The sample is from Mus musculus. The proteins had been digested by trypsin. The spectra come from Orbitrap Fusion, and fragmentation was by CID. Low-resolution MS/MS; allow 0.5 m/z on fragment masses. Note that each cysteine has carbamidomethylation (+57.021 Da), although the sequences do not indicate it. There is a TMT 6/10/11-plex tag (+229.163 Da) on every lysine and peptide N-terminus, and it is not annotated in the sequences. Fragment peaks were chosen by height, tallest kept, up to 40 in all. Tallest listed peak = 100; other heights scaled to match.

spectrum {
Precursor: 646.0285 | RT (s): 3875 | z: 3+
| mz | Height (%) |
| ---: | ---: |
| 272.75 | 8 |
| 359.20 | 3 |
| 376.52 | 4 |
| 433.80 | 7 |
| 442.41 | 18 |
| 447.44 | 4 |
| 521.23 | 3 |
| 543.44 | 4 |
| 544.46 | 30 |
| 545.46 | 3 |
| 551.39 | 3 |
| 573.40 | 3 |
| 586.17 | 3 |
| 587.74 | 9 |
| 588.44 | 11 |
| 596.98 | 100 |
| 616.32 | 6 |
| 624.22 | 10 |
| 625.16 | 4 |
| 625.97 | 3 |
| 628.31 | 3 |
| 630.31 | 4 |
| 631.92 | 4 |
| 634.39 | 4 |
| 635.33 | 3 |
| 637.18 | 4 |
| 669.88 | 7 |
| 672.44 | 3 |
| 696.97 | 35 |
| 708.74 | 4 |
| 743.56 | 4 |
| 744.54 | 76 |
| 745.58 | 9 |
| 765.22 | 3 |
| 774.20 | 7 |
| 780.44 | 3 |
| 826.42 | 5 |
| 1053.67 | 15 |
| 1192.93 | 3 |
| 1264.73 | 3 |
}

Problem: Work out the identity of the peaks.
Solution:
376.52 y1
447.44 y2
544.46 y3
272.75 y3++
672.44 y4
442.41 y6++
596.98 y9++
780.44 y13++
545.46 b3
616.32 b4
744.54 b5
1053.67 b8
1264.73 b10
624.22 b10-H2O++

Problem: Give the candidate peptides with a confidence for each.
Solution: {"FPAAQPPDPNQPAK": "99%"}

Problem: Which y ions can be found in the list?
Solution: y1, y2, y3, y4, y6, y9 and y13.

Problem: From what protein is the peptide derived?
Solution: Dematin (Dmtn, Q9WV69), residues 173 to 186.